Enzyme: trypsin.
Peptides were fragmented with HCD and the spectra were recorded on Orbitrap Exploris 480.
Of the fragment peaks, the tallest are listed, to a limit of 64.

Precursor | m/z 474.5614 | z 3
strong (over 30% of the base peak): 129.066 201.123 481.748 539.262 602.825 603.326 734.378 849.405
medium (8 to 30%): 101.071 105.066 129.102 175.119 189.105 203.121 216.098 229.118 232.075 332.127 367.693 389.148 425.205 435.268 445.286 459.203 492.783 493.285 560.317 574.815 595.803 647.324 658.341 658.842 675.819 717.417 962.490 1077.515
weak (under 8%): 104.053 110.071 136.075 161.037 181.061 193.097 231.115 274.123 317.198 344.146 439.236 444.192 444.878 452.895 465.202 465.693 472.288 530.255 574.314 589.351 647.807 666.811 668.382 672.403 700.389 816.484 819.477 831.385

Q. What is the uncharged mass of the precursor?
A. The value is 1420.662 Da, the product of (m/z − 1.00728) and 3.

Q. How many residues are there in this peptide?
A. Its length is 14 residues.

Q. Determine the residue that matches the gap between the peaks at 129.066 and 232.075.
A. The gap equals 103.009 and corresponds to cysteine (C), which has a residue mass of 103.009.

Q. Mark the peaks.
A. 849.405 y8; 539.262 y10^2+; 734.378 y7; 129.066 b2; 481.748 y9^2+; 201.123 int LD-28; 425.205 y8^2+; 675.819 y13^2+; 595.803 y11^2+; 1077.515 y10; 101.071 a2; 232.075 b3; 367.693 y7^2+; 445.286 y4; 229.118 int LD; 175.119 y1; 332.127 int CLD; 962.490 y9; 389.148 int GCLD; 560.317 y5; 161.037 int GC; 274.123 int GCL; 344.146 int DID; 530.255 y10-18^2+; 666.811 y13-18^2+

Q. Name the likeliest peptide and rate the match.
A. AGCLDIDSSDKAAR
Posterior probability: 0.99
Could also be: n/a

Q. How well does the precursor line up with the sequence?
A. Against the calculated m/z of 474.5612, the error is +0.5 ppm.

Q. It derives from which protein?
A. Carboxyl transferase (Amuc_0201, B2UM96), residues 334 to 347.

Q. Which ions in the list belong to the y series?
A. y1, y4, y5, y7, y8, y9, y10, y11 and y13.

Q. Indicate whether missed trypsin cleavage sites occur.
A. The sequence shows 1: after K11.